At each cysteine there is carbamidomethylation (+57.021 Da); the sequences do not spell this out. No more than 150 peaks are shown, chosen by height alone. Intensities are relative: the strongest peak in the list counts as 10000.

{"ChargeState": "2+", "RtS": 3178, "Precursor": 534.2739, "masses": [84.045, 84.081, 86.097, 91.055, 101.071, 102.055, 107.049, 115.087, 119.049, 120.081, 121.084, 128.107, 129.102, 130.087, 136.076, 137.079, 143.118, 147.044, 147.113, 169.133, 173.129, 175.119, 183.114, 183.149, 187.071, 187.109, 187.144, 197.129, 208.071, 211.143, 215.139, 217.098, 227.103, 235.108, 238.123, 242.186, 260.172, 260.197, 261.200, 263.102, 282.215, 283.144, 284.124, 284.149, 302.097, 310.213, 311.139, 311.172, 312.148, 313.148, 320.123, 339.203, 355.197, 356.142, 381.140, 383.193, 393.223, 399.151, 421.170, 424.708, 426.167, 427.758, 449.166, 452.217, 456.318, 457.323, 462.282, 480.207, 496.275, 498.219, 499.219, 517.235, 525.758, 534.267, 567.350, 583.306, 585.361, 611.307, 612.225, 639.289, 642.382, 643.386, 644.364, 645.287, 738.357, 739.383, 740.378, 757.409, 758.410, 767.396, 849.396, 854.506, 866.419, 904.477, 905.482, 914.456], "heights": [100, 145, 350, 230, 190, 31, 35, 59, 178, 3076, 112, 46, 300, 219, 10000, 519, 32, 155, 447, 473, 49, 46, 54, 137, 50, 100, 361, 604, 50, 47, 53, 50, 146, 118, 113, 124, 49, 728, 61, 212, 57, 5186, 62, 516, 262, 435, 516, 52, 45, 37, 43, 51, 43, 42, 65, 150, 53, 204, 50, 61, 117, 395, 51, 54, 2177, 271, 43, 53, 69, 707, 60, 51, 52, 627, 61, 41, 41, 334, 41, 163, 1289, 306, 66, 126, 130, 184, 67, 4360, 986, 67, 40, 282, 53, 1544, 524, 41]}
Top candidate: YFDGEPVIK
ID confidence: 99%
PTMs: none | Elemental formula: C51H74N10O15 | Intensity explained: 86% | Backbone bonds with an ion: 7 of 8
What each peak is: 84.05 imm. E-H2O, 84.08 imm. K-NH3, 86.10 imm. L/I, 102.06 imm. E, 120.08 imm. F, 121.08 imm. F 13C, 129.10 y1-H2O, 130.09 y1-NH3, 136.08 imm. Y, 137.08 imm. Y 13C, 147.11 y1, 169.13 internal PV-CO, 187.07 internal GE, 197.13 internal PV, 227.10 internal EP, 235.11 internal FD-CO, 242.19 y2-H2O, 260.20 y2, 261.20 y2 13C, 263.10 internal FD, 283.14 a2, 284.12 internal GEP, 284.15 a2 13C, 302.10 internal DGE, 310.21 internal PVI, 311.14 b2, 320.12 internal FDG, 383.19 internal GEPV, 399.15 internal DGEP, 426.17 b3, 449.17 internal FDGE, 456.32 y4, 457.32 y4 13C, 525.76 p-NH3^2, 567.35 y5-H2O, 585.36 y5, 612.23 b5, 642.38 y6, 643.39 y6 13C, 757.41 y7, 758.41 y7 13C, 904.48 y8, 905.48 y8 13C

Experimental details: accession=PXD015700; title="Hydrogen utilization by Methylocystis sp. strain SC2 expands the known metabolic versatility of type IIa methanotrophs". The sample under study is from Methylocystis hydrogenophila. Cell pellets lysed by sonication in 2% sodium deoxycholate with TCEP at 95 °C, alkylated with iodoacetamide, digested with LysC and trypsin, SDC removed with TFA, C18 desalted; label-free LC-MS/MS on Q Exactive. Sample details: strain: SC2; material: cells. Proteolysis was carried out with trypsin. Instrument: Q Exactive.